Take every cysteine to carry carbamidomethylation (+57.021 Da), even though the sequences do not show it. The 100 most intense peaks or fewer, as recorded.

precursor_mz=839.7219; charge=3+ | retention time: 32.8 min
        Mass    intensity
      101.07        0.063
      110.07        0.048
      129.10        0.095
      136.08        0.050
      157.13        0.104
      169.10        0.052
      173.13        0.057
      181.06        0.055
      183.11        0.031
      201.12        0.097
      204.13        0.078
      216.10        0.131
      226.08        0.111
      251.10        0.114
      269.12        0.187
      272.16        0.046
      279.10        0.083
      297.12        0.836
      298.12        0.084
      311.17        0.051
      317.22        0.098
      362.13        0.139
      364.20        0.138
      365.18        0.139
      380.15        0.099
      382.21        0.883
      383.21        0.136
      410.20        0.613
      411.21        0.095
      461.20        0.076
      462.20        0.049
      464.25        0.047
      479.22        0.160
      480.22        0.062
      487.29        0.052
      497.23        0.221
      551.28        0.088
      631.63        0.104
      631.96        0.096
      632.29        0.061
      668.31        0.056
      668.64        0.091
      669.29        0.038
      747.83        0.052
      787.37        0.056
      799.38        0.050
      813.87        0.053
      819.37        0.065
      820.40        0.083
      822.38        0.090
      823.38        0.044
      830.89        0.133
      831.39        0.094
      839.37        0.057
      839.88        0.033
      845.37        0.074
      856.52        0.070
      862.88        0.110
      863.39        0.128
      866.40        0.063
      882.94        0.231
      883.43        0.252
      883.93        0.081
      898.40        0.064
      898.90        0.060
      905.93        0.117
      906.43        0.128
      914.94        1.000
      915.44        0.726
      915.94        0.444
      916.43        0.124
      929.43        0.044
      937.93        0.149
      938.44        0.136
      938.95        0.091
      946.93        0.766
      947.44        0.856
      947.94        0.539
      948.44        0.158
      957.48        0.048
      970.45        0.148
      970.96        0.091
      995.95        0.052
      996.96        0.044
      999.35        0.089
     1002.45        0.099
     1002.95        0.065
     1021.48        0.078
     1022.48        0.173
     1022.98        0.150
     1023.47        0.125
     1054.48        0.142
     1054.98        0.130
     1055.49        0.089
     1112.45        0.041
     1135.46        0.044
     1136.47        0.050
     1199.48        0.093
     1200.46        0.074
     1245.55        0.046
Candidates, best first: {"(pyro)-QNAISQPASGSTFSHHSM(ox)VSM(ox)LGK": "99%"}
Modifications: cyclisation to pyroglutamate on the N-terminus, oxidation on M18 and oxidation on M21; Monoisotopic mass: 2516.1424 Da; Error: +0.6 ppm; Bond coverage: 13 of 23; Residues whose order the peaks leave open: Q1-N2, G10-H15, H16-V19, G23-K24
Matched peaks:
  101.07 immonium Q
  110.07 immonium H
  129.10 y1-H2O
  169.10 int. PA
  173.13 int. IS-CO
  183.11 int. IS-H2O
  201.12 int. IS
  204.13 y2
  216.10 int. SQ
  226.08 b2
  269.12 a3
  272.16 int. AIS
  297.12 b3
  298.12 b3 iso1
  317.22 y3
  382.21 a4
  383.21 a4 iso1
  410.20 b4
  411.21 b4 iso1
  464.25 y4
  479.22 b5-H2O
  487.29 y5-CH4SO
  497.23 b5
  551.28 y5
  787.37 y15-CH4SO++
  819.37 y15++
  830.89 y16-CH4SO++
  831.39 y16-CH4SO++ iso1
  862.88 y16++
  863.39 b9-NH3
  866.40 y8-H2O
  898.40 y17++
  898.90 y17++ iso1
  914.94 y18-CH4SO++
  915.44 y18-CH4SO++ iso1
  915.94 y18-CH4SO++ iso2
  916.43 y18-CH4SO++ iso3
  937.93 y18-H2O++
  938.44 y18-H2O++ iso1
  946.93 y18++
  947.44 y18++ iso1
  947.94 y18++ iso2
  948.44 y18++ iso3
  957.48 y9-CH4SO
  1002.45 y19-NH3++
  1002.95 y19-NH3++ iso1
  1021.48 y9
  1022.48 y20-CH4SO++
  1022.98 y20-CH4SO++ iso1
  1023.47 y20-CH4SO++ iso2
  1054.48 y20++
  1054.98 y20++ iso1
  1055.49 y20++ iso2

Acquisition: The sample originates from Mus musculus. Recorded for this sample: material: brain lysate; extract: RNA pulldown eluate (biotin elution). Proteins were subjected to digestion with trypsin. Mass spectrometer: Q Exactive HF.